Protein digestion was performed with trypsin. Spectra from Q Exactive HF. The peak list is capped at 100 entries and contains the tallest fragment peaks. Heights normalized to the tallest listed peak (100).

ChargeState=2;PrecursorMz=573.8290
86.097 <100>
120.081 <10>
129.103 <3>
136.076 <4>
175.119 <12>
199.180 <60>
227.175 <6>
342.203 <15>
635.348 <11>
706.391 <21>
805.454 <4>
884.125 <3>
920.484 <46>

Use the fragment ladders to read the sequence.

The precursor at m/z 573.8290, charge 2+, has a neutral mass of 1145.643 Da.

The y series goes from the C-terminus, and its starting value is water plus a proton (19.018):
y1 175.119: +156.101 = R
y ion 635.348: +460.229 = an unread stretch
y ion 706.391: +71.043 = A
y ion 805.454: +99.063 = V
y ion 920.484: +115.030 = D
Between the last y ion and the whole peptide (MH+): 226.17 = maybe L/I + L/I

b series, read from the N-terminus, beginning at a proton (1.007):
b2 227.175: +226.168 = maybe L/I + L/I
b3 342.203: +115.028 = D

Reading, N- to C-terminus: [226.168]DVA[460.229]R (unresolved stretches are given as masses).

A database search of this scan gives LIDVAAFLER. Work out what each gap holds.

226.168 Da is LI, whose residues add up to 226.168.
460.229 Da is AFLE, whose residues add up to 460.232.
Total: 1145.644 Da calculated, 1145.643 Da from the precursor.

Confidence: high
What each peak is:
- 86.097: L/I immonium
- 199.180: a2
- 920.484: y8
- 706.391: y6
- 342.203: b3
- 175.119: y1
- 635.348: y5
- 120.081: F immonium
- 227.175: b2
- 805.454: y7